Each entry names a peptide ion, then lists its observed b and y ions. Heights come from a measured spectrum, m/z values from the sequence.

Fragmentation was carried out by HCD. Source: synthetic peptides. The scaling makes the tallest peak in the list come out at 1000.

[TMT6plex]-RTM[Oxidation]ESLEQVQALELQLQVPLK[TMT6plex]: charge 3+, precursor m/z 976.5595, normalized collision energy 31
293.710:50 y3^2
343.244:10 y4^2
376.276:110 y1
489.360:30 y2
546.781:20 b7^2
586.413:1000 y3
610.811:50 b8^2
660.345:50 b9^2
685.481:260 y4
724.374:140 b10^2
759.893:220 b11^2
813.540:250 y5
816.435:160 b12^2
880.956:410 b13^2
926.624:190 y6
937.498:220 b14^2
963.513:10 b6
1001.527:400 b15^2
1054.682:120 y7
1058.069:220 b16^2
1092.556:20 b7
1122.099:330 b17^2
1167.766:70 y8
1171.633:210 b18^2
1220.614:20 b8
1296.809:50 y9
1319.683:40 b9
1409.893:20 y10
1447.741:20 b10
1480.930:10 y11
1518.778:20 b11
1631.862:20 b12
1760.905:20 b13
1873.989:10 b14

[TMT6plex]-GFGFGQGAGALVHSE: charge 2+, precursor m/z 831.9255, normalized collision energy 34
235.092:60 y2
287.192:50 b1
372.151:1000 y3
434.260:60 b2
471.220:140 y4
491.282:60 b3
584.304:40 y5
638.350:150 b4
695.371:80 b5
712.362:50 y7
714.883:290 b13^2
758.399:160 b14^2
840.421:40 y9
880.451:150 b7
951.489:170 b8
1008.510:220 b9
1079.547:700 b10
1192.631:690 b11
1291.700:700 b12

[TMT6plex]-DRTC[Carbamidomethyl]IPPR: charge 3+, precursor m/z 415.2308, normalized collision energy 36
175.119:1000 y1
251.153:80 b2^2
272.172:330 y2
369.224:940 y3
381.692:540 b4^2
438.234:430 b5^2
450.248:280 y7^2
482.309:100 y4
642.339:190 y5
743.387:210 y6

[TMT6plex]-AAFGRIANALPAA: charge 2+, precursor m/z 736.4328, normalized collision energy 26
161.092:10 y2
258.145:710 y3
301.207:80 b1
371.229:40 y4
372.244:40 b2
458.782:20 b7^2
515.803:30 b8^2
519.313:30 b3
550.814:10 y11^2
551.322:130 b9^2
607.864:1000 b10^2
656.390:170 b11^2
691.909:330 b12^2
916.557:10 b7
953.553:20 y10
1100.621:20 y11
1214.721:270 b10

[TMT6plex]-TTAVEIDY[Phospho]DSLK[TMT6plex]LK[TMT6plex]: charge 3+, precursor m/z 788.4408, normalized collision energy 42
331.218:390 b1
376.276:1000 y1
423.812:140 y3^2
432.266:340 b2
480.355:90 y4^2
489.360:450 y2
503.303:750 b3
523.871:850 y5^2
581.384:70 y6^2
602.371:470 b4
702.899:180 y7^2
731.414:630 b5
760.412:110 y8^2
844.498:100 b6
846.618:130 y3
959.525:240 b7
1046.734:60 y5
1317.581:60 b9

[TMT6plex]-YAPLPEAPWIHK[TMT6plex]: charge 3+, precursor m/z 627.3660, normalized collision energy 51
257.171:180 y2^2
313.713:10 y3^2
376.276:570 y1
393.234:610 b1
464.271:1000 b2
513.335:420 y2
561.323:210 b3
626.419:90 y3
674.407:530 b4
812.498:20 y4
900.503:60 b6
971.540:10 b7

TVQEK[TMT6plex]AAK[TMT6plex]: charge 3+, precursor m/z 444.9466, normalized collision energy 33
201.123:200 b2
376.276:240 y1
438.308:290 y4^2
443.763:30 b6^2
447.313:340 y2
502.829:440 y5^2
518.350:390 y3
566.858:1000 y6^2
616.392:30 y7^2

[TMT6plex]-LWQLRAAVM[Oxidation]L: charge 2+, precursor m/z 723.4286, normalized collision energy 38
132.102:96 y1
279.137:192 y2
343.254:1000 b1
378.206:58 y3
463.792:250 b5^2
499.311:154 b6^2
529.334:250 b2
534.829:404 b7^2
584.364:635 b8^2
657.392:442 b3
657.881:231 b9^2
676.381:38 y6
770.476:154 b4
1068.652:58 b7
1167.720:58 b8